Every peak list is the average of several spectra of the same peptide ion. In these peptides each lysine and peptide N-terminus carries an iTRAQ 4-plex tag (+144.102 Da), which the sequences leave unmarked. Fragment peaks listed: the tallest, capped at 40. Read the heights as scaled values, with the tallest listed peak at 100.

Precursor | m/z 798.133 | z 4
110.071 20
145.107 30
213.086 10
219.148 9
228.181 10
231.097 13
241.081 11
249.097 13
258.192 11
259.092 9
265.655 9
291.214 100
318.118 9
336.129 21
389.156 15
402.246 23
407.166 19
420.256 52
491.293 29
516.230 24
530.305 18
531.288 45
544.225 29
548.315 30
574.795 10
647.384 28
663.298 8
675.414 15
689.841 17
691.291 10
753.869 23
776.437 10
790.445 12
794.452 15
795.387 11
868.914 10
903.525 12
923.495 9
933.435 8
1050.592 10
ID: IMDENKETEQTEEGNTEEFVQEK
ID confidence: 0.99
Lower-ranked matches: none close
Cleavages seen: 12 of 22
Residues whose order the peaks leave open: M2-E7, T8-E9, T11-E12, G14-E17
Annotated peaks: 291.214 = y(1), 420.256 = y(2), 531.288 = y(3)-NH3, 548.315 = y(3), 145.107 = whole tag, 647.384 = y(4), 753.869 = b(10) 2+, 402.246 = y(2)-H2O, 530.305 = y(3)-H2O, 689.841 = b(9) 2+, 794.452 = y(5), 231.097 = int ET, 795.387 = b(11)-H2O 2+, 258.192 = b(1), 241.081 = int EE-H2O, 574.795 = b(7) 2+, 776.437 = y(5)-H2O, 868.914 = b(12) 2+, 213.086 = int ET-H2O, 923.495 = y(6), 259.092 = int EE, 265.655 = y(3)-H2O 2+, 933.435 = b(13) 2+

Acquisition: organism=Plasmodium falciparum. Which fragmentation method? HCD.